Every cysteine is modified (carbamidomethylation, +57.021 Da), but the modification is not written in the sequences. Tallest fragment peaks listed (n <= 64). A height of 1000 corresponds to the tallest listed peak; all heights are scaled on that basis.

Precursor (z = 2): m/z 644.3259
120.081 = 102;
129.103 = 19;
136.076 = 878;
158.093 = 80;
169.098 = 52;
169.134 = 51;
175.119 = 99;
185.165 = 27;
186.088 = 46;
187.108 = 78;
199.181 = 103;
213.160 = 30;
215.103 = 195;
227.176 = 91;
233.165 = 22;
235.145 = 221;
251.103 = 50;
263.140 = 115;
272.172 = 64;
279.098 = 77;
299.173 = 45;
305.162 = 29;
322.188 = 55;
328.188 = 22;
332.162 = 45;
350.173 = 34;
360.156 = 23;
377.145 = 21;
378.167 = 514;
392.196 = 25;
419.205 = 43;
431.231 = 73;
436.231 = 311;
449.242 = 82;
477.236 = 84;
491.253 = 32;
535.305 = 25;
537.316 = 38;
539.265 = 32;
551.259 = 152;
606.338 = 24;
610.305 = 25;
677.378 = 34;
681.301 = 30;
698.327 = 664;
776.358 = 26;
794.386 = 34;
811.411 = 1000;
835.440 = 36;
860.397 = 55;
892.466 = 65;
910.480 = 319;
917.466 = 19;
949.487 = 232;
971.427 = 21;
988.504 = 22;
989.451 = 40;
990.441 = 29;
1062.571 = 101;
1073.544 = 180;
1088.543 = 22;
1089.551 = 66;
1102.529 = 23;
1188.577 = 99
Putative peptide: VDYVIFDNFR
Certainty: firm
Modified residues: none | Calculated monoisotopic mass: 1286.6295 Da | Precursor mass error: +6.0 ppm | Matched intensity: 79% | Backbone bonds with an ion: 9 of 9 | Observed mass: 1286.637 Da
Assignments: 120.08 -> F immonium, 136.08 -> Y immonium, 158.09 -> y(1)-17, 175.12 -> y(1), 185.17 -> VI-28 internal, 187.11 -> a(2), 213.16 -> VI internal, 215.10 -> b(2), 235.15 -> YV-28 internal, 251.10 -> DY-28 internal, 263.14 -> YV internal, 279.10 -> DY internal, 305.16 -> y(2)-17, 322.19 -> y(2), 350.17 -> a(3), 360.16 -> b(3)-18, 377.15 -> FDN internal, 378.17 -> b(3), 419.21 -> y(3)-17, 436.23 -> y(3), 449.24 -> a(4), 477.24 -> b(4), 491.25 -> DYVI internal, 551.26 -> y(4), 681.30 -> y(5)-17, 698.33 -> y(5), 794.39 -> y(6)-17, 811.41 -> y(6), 892.47 -> y(7)-18, 910.48 -> y(7), 1073.54 -> y(8), 1188.58 -> y(9)

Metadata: Biological source: Homo sapiens. Cleavage enzyme: trypsin. Fragmentation = HCD.